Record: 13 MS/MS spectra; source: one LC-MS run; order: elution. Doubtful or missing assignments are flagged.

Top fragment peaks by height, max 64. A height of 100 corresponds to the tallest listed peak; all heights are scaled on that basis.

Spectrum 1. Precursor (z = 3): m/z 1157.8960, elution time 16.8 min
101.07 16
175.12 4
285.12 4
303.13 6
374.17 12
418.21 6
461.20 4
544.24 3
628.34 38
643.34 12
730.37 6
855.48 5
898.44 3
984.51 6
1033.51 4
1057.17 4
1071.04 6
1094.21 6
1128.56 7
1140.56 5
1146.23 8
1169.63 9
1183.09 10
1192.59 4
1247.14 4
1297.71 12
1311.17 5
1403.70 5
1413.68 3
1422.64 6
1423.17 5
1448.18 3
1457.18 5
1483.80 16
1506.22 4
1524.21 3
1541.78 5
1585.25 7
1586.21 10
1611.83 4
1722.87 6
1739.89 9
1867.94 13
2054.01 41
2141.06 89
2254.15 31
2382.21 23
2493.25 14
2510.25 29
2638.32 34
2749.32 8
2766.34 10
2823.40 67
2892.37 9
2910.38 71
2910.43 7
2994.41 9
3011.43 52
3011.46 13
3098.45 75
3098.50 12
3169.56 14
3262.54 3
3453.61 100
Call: SSQASTSGQEQQISGQE(+14.02)QLGEKGKEQVPIGGER - 0.15; alternatively SSQASTSGQE(+14.02)QQISGQEQLGEKGKEQVPIGGER - 0.15
Too few site-determining ions to place the modification firmly.
Annotated peaks for the first candidate:
101.07,immonium Q
175.12,y1
285.12,b3-18
303.13,b3
374.17,b4
418.21,y4
461.20,b5
544.24,b6-18
628.34,y6
855.48,y8
984.51,y9
1169.63,y11
1297.71,y12
1311.17,y24-17^2+
1403.70,y26-17^2+
1413.68,b27-18^2+
1483.80,y14
2638.32,y24
2749.32,y25-17
2823.40,y26
2910.43,y27
3011.46,y28
3098.50,y29
3169.56,y30

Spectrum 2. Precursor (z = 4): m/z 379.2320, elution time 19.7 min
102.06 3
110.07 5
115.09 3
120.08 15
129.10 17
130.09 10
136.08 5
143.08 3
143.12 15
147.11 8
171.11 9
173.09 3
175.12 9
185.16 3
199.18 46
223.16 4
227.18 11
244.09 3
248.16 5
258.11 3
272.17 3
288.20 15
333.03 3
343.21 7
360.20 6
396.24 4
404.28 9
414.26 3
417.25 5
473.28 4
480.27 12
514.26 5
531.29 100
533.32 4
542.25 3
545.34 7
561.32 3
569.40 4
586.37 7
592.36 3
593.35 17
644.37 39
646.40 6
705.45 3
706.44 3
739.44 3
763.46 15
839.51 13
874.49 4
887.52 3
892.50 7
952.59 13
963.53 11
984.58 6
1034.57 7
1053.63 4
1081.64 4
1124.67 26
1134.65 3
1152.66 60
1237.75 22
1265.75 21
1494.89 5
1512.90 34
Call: RKFELGRPPALTK isolated at M+1 - 0.99
Protein match: 40S ribosomal protein S8 (ACA1_288920, L8HJ08)
Location: 25-37
Species: Acanthamoeba castellanii
Annotated peaks:
102.06,immonium E
120.08,immonium F
129.10,y1-18
130.09,y1-17
147.11,y1
248.16,y2
404.28,a3
414.26,b3-18
533.32,a4
561.32,b4
839.51,y8
887.52,b7
952.59,y9
984.58,b8
1124.67,a10
1134.65,b10-18
1152.66,b10
1237.75,a11
1265.75,b11
1512.90,p

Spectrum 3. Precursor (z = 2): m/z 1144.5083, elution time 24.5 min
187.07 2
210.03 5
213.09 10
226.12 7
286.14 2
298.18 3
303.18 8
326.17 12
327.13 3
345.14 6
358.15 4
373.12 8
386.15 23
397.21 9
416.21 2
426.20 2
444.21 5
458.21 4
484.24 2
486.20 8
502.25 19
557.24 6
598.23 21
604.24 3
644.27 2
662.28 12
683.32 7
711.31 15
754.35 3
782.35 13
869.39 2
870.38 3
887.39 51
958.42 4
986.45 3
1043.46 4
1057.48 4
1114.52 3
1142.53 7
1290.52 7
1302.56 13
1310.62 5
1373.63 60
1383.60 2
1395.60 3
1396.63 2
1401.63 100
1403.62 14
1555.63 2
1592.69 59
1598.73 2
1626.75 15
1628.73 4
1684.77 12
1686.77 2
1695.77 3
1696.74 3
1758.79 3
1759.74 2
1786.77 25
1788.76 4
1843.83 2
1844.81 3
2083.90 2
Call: SAGEVC(+57.02)PADRVC(+57.02)VPQC(+57.02)PDIAS - 0.90
Mass error: -0.5 ppm
Protein match: Uncharacterized protein (ACA1_083920, L8GYL6)
Location: 79-99
Species: Acanthamoeba castellanii
Annotated peaks:
187.07,int(GE)
213.09,int(PD)
226.12,int(PQ)
286.14,int(GEV)
326.17,int(PDI)
327.13,b4-18
345.14,b4
373.12,int(C(+57.02)PD)
386.15,int(PQC(+57.02))
397.21,int(PDIA)
416.21,a5
426.20,b5-18
444.21,b5
484.24,y5-18
486.20,int(EVC(+57.02)P)
502.25,y5
598.23,int(PQC(+57.02)PD)
604.24,b6
644.27,y6-18
662.28,y6
711.31,int(PQC(+57.02)PDI)
887.39,y8
986.45,y9
1043.46,b10
1142.53,b11
1302.56,b12
1373.63,a13
1401.63,b13
1626.75,b15
1684.77,y15
1786.77,b16
1844.81,y16

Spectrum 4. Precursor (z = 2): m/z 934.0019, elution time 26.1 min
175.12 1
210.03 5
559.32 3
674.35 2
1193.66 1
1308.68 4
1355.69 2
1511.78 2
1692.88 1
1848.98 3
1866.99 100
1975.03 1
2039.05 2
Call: ILERPELLNDDAAIER - 0.40
Annotated peaks:
175.12,y1
559.32,y5
674.35,y6
1193.66,b10
1308.68,b11
1355.69,y12
1511.78,y13
1692.88,b15
1866.99,p

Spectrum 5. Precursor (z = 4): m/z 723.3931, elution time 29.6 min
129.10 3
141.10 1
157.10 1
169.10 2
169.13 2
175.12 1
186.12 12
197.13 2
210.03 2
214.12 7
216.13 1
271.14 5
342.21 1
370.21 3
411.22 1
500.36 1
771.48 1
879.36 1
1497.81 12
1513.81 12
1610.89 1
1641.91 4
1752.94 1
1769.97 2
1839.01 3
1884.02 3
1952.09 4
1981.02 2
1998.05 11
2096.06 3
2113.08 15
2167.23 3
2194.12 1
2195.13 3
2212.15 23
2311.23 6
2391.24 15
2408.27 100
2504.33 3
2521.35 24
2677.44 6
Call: NVGVLPVVDNNQKPC(+57.02)GIVTDRDIVLR - 0.99
Mass error: -2.1 ppm
Protein match: CBS domain containing protein (ACA1_246090, L8GMN2)
Location: 35-60
Species: Acanthamoeba castellanii
Annotated peaks:
129.10,int(VG-28)
157.10,int(VG)
169.13,int(PV-28)
175.12,y1
186.12,a2
197.13,int(PV)
214.12,b2
271.14,b3
342.21,a4
370.21,b4
411.22,int(PVVD)
500.36,y4
771.48,y6
1513.81,y13
1641.91,y14
1752.94,y15-17
1769.97,y15
1884.02,y16
1981.02,y17-17
1998.05,y17
2096.06,y18-17
2113.08,y18
2194.12,y19-18
2195.13,y19-17
2212.15,y19
2311.23,y20
2408.27,y21
2521.35,y22
2677.44,y24

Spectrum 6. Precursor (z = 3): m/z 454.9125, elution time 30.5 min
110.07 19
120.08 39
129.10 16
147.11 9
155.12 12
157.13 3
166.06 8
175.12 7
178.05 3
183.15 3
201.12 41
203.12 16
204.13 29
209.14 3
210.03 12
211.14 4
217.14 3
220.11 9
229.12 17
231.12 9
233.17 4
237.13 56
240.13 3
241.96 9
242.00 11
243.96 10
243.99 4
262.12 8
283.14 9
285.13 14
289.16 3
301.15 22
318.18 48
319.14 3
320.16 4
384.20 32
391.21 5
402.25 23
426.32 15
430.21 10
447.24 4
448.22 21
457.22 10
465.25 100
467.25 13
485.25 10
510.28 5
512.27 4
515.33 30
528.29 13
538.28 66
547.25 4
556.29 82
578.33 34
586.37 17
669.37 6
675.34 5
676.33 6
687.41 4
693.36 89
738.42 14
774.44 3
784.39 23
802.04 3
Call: VHFTAIDIFNGK isolated at M+1 - 0.99
Protein match: Eukaryotic translation initiation factor 5A (ACA1_023810, L8GRX0)
Location: 55-66
Species: Acanthamoeba castellanii
Annotated peaks:
110.07,immonium H
120.08,immonium F
129.10,y1-18
147.11,y1
201.12,int(ID-28)
204.13,y2
209.14,a2
229.12,int(ID)
237.13,b2
262.12,int(FN)
285.13,int(HF)
301.15,y3-17
318.18,y3
319.14,int(FNG)
320.16,int(FTA)
384.20,b3
448.22,y4-17
457.22,int(HFTA)
465.25,y4
485.25,b4
528.29,a5
538.28,b5-18
556.29,b5
578.33,y5
669.37,b6
675.34,y6-18
676.33,y6-17
693.36,y6
784.39,b7

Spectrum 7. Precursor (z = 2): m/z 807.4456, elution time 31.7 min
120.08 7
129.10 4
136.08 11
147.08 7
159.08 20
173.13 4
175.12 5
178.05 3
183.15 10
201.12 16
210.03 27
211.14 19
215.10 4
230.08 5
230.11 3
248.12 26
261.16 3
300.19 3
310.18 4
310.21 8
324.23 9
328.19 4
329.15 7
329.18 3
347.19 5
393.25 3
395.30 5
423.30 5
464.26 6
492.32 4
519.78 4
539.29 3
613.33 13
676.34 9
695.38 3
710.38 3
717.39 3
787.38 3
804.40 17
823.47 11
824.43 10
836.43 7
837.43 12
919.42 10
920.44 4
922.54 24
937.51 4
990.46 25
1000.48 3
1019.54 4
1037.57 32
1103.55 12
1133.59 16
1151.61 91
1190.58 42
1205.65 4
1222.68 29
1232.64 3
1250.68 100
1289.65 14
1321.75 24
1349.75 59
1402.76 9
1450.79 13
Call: LPLVSIADQPDFAAR isolated at M+1 - 0.90
Protein match: beta-N-acetylhexosaminidase (ACA1_218390, L8GQD2)
Location: 139-153
Species: Acanthamoeba castellanii
Annotated peaks:
120.08,immonium F
175.12,y1
183.15,a2
211.14,b2
300.19,int(LVS)
310.21,int(PLV)
324.23,b3
395.30,a4
423.30,b4
464.26,y4
492.32,b5-18
676.34,y6
804.40,y7
919.42,y8
990.46,y9
1103.55,y10
1190.58,y11
1289.65,y12

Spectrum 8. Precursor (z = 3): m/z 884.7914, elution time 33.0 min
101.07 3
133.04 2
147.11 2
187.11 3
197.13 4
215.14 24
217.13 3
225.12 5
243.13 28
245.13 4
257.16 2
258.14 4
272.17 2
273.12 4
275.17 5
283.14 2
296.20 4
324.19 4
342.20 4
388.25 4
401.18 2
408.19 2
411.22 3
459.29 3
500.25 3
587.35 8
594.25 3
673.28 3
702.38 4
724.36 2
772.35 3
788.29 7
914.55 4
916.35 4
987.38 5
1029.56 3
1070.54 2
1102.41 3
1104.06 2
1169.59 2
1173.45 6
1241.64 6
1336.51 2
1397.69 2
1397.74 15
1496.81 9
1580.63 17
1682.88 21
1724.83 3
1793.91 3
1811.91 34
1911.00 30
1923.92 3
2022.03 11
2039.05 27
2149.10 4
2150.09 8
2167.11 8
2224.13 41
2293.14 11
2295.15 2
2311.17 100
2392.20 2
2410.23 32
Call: ELVSGQQVEWVRPDDLVDQALQK - 0.75
Annotated peaks:
101.07,immonium Q
147.11,y1
187.11,int(VS)
215.14,a2
225.12,b2-18
243.13,b2
257.16,y2-18
258.14,y2-17
273.12,int(SGQ)
275.17,y2
324.19,b3-18
342.20,b3
388.25,y3
401.18,int(SGQQ)
411.22,b4-18
459.29,y4
587.35,y5
702.38,y6
724.36,b7-18
1029.56,y9
1104.06,y19-17^2+
1241.64,y11
1397.74,y12
1496.81,y13
1682.88,y14
1793.91,y15-18
1811.91,y15
1911.00,y16
2022.03,y17-17
2039.05,y17
2149.10,y18-18
2150.09,y18-17
2167.11,y18
2224.13,y19
2293.14,y20-18
2311.17,y20
2392.20,y21-18
2410.23,y21

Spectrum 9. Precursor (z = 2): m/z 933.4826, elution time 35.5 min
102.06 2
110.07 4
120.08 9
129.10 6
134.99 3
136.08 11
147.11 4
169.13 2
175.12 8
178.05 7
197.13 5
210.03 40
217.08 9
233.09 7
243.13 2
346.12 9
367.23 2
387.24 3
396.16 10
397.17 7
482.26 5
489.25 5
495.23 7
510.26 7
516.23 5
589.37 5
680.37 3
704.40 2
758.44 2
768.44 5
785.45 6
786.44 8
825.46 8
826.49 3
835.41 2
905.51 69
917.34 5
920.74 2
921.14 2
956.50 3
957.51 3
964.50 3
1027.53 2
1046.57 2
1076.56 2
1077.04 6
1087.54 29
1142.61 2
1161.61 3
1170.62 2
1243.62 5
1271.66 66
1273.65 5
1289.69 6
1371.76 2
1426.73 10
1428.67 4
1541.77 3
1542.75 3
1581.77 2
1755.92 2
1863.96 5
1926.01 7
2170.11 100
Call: TMYVVPFAMGPPGSALAR isolated at M+1 - 0.99
Protein match: phosphoenolpyruvate carboxykinase (GTP) (ACA1_217750, L8GQL5)
Location: 117-134
Species: Acanthamoeba castellanii
Annotated peaks:
120.08,immonium F
136.08,immonium Y
175.12,y1
233.09,b2
396.16,b3
495.23,b4
768.44,y8
825.46,y9
956.50,y10
1027.53,y11
1271.66,y13

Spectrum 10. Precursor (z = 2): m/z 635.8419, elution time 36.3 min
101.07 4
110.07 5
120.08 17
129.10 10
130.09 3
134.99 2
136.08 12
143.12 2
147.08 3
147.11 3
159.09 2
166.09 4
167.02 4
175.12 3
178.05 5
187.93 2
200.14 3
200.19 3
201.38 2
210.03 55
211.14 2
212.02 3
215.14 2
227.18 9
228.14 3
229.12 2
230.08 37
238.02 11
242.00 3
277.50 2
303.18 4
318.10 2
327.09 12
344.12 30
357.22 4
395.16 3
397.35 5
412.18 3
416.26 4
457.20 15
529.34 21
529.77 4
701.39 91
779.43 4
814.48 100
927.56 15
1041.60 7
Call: DNNLLGDLLRQ - 0.99
Mass error: +1.2 ppm
Protein match: CBS domain containing protein (ACA1_245950, L8GKB2)
Location: 127-137
Species: Acanthamoeba castellanii
Annotated peaks:
101.07,immonium Q
147.08,y1
200.14,int(NL-28)
227.18,int(LL)
228.14,int(NL)
229.12,int(DL)
230.08,b2
303.18,y2
327.09,b3-17
344.12,b3
416.26,y3
457.20,b4
529.34,y4
701.39,y6
814.48,y7
927.56,y8
1041.60,y9

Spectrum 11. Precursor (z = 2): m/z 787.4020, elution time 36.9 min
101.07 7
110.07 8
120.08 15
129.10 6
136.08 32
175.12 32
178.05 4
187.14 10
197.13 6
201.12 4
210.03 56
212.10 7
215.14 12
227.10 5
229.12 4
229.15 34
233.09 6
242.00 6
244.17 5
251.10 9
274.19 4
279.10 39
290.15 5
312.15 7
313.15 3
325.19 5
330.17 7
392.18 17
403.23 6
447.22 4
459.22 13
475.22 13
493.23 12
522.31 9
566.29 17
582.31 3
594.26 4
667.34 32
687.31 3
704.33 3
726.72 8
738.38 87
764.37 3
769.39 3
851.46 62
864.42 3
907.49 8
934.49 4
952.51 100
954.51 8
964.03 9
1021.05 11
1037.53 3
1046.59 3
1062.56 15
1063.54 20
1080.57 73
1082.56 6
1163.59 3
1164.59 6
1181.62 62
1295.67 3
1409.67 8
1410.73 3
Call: YDLTQTIATYLDR isolated at M+1 - 0.99
Protein match: Eukaryotic translation initiation factor 3 subunit E (ACA1_369870, L8GYA3)
Location: 4-16
Species: Acanthamoeba castellanii
Annotated peaks:
101.07,immonium Q
136.08,immonium Y
175.12,y1
187.14,int(LT-28)
197.13,int(LT-18)
201.12,int(DL-28)
215.14,int(LT)
229.12,int(DL)
251.10,a2
279.10,b2
290.15,y2
312.15,int(DLT-18)
330.17,int(DLT)
392.18,b3
403.23,y3
475.22,b4-18
493.23,b4
566.29,y4
582.31,y10-18^2+
667.34,y5
704.33,b6-18
738.38,y6
851.46,y7
952.51,y8
1062.56,y9-18
1063.54,y9-17
1080.57,y9
1164.59,y10-17
1181.62,y10

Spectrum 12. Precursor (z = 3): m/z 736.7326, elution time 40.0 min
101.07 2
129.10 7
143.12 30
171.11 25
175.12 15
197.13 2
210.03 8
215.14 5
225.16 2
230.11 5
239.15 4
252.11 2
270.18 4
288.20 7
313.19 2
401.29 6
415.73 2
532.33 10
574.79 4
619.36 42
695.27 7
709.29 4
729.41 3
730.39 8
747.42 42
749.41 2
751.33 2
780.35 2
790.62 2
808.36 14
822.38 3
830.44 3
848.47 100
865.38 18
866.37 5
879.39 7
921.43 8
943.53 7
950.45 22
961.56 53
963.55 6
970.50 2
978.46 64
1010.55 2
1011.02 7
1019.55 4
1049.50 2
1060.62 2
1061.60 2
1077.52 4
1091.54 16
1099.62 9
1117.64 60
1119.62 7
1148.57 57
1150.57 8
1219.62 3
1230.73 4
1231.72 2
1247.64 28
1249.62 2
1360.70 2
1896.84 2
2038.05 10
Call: AVVDDNHNLIGVLTQSMLLR - 0.99
Mass error: +1.2 ppm
Protein match: CBS domain containing protein (ACA1_077280, L8GM13)
Location: 144-163
Species: Acanthamoeba castellanii
Annotated peaks:
101.07,immonium Q
143.12,a2
171.11,b2
175.12,y1
197.13,int(LT-18)
215.14,int(LT)
230.11,int(TQ)
252.11,int(NH)
270.18,b3
288.20,y2
401.29,y3
415.73,y7-18^2+
574.79,b11^2+
619.36,y5
729.41,y6-18
730.39,y6-17
747.42,y6
751.33,b7
848.47,y7
865.38,b8
943.53,y8-18
961.56,y8
978.46,b9
1011.02,y18-17^2+
1019.55,y18^2+
1060.62,y9
1091.54,b10
1099.62,y10-18
1117.64,y10
1148.57,b11
1230.73,y11
1247.64,b12

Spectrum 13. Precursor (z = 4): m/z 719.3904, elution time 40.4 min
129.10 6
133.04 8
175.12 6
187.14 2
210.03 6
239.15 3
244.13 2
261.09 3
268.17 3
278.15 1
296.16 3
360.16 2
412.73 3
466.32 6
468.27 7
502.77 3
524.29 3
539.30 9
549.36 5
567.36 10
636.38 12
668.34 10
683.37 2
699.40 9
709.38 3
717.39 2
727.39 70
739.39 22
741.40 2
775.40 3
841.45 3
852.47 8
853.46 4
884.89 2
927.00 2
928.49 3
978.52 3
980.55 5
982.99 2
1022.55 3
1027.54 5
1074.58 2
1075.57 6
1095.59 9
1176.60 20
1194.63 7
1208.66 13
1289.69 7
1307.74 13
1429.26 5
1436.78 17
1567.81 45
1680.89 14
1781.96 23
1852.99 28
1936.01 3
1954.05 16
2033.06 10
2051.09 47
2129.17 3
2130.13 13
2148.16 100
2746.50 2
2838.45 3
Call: RPLITC(+57.02)PPTATLMEVIDKLAN(+0.98)AGVHR - 0.30; alternatively RPLITC(+57.02)PPTATLMEVIDKLANAGVHR isolated at M+1 - 0.10
A deamidated peptide is hard to tell from a heavier isotope of the unmodified one.
Annotated peaks for the first candidate:
133.04,immonium C(cam)
175.12,y1
468.27,y4
539.30,y5
717.39,b19^3+
741.40,b6
1208.66,b11
1680.89,b15

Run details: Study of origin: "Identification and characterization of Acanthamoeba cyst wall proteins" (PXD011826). Species: Acanthamoeba castellanii str. Neff. Proteomic identification of cyst wall proteins of Acanthamoeba castellanii from purified mature cyst walls. Biological replicates were digested in solution or in gel with trypsin or chymotrypsin and analysed by LC-MS/MS to identify lectin families. Cysts bead-beaten, cyst walls purified on Percoll gradient and membrane filtration, reduced, alkylated, trypsin or chymotrypsin digestion; C18 nanoUPLC, 2-40% ACN gradient 40 or 90 min, Q Exactive or Q Exactive HF, data-dependent. Conditions of this sample: strain: Neff; material: purified mature cyst walls. Enzyme used for proteolysis: trypsin.